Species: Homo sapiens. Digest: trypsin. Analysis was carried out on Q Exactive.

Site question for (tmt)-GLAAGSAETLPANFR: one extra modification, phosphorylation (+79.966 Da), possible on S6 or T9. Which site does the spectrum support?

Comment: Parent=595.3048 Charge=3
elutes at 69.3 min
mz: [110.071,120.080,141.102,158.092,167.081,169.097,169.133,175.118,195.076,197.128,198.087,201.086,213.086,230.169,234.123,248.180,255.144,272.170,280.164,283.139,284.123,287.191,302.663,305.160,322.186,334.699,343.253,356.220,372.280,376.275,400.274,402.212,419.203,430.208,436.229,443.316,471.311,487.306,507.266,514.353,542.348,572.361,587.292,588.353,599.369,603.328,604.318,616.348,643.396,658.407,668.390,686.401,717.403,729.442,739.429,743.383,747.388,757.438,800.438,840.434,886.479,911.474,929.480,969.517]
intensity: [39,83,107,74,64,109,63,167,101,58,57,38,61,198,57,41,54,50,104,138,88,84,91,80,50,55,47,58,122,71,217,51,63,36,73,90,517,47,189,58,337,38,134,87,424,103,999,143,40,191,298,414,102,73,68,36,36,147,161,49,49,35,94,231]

The site is T9, that is, (tmt)-GLAAGSAET(ph)LPANFR. The evidence from b6 at 686.401, b7 at 757.438 and b8 at 886.479 fits T9 and not S6.

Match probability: 0.99
Marked peaks: 120.080 = imm. F | 141.102 = int. PA-CO | 158.092 = y1-NH3 | 169.097 = int. PA | 175.118 = y1 | 201.086 = int. AE | 230.169 = intact tag | 283.139 = int. PAN | 287.191 = b1 | 302.663 = y5++ | 305.160 = y2-NH3 | 322.186 = y2 | 372.280 = a2 | 400.274 = b2 | 419.203 = y3-NH3 | 430.208 = int. PANF | 436.229 = y3 | 443.316 = a3 | 471.311 = b3 | 507.266 = y4 | 514.353 = a4 | 542.348 = b4 | 587.292 = y5-NH3 | 599.369 = b5 | 604.318 = y5 | 658.407 = a6 | 668.390 = b6-H2O | 686.401 = b6 | 717.403 = y6 | 729.442 = a7 | 739.429 = b7-H2O | 757.438 = b7 | 800.438 = y7-H3PO4 | 886.479 = b8 | 929.480 = y8-H3PO4 | 969.517 = b9-H3PO4